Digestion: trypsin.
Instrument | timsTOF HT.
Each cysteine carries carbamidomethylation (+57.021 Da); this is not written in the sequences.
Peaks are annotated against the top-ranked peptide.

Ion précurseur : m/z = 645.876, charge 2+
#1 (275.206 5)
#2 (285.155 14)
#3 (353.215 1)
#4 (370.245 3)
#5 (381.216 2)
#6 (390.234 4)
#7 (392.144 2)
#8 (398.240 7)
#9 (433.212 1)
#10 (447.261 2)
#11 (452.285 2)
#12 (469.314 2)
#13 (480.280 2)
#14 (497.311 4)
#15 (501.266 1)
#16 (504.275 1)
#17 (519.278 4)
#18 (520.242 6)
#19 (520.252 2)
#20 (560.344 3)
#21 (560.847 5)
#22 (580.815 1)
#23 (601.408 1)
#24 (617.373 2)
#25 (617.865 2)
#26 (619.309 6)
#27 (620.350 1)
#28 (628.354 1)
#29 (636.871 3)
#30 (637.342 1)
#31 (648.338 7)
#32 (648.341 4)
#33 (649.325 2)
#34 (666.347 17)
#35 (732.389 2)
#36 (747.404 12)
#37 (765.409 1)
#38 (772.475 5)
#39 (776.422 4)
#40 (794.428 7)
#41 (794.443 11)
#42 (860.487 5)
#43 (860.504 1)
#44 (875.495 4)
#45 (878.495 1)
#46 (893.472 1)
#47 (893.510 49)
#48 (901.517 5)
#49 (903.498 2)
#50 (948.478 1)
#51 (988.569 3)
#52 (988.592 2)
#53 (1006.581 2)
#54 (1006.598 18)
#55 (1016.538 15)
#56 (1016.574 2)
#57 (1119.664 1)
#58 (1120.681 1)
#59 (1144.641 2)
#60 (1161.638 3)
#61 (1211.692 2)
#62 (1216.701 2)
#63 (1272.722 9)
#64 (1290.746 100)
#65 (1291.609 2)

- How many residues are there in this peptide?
  Length: 11 residues.

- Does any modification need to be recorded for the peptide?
  No.

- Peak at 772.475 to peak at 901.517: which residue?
  The distance between the peaks is 129.042, which fits the residue mass of glutamate (E), 129.043.

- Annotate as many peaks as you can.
  y2 +KK 275.206
y3 +D 390.234
y4 +E 519.278
y5 +F 666.347
y6 +K 794.443
y7 +V 893.510
y7 2+ 447.261
y8 +I 1006.598
y9 +L 1119.664
y9 2+ 560.344
y10 2+ +N 617.373
b3 +GNL 285.155
b4 +I 398.240
b5 +V 497.311
b7 +KF 772.475
b8 +E 901.517
b9 +D 1016.538
b10 +K 1144.641
y4-H2O 501.266
y5-H2O 648.338
y5-NH3 649.325
y6-H2O 776.422
y7-H2O 875.495
y8-H2O 988.592
y10-NH3 1216.701
b4-NH3 381.216
b5-NH3 480.280
a4 370.245
a5 469.314
precursor-H2O 2+ 636.871
precursor 1290.746
internal-FED 392.144
internal-KFED 520.242

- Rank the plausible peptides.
  1. GNLIVKFEDKK - 0.99

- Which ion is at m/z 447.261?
  The peak at m/z 447.261 is assigned to y7 2+, which represents the last 7 residues (VKFEDKK), charge 2+.

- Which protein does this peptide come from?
  peptidylprolyl isomerase (D1631_10020, A0A3M7TKY7), residues 33 to 43; the same sequence is also encoded elsewhere (other genes: 1).

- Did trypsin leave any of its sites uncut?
  2, after K6 and K10.

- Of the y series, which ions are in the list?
  y2, y3, y4, y5, y6, y7, y8, y9 and y10.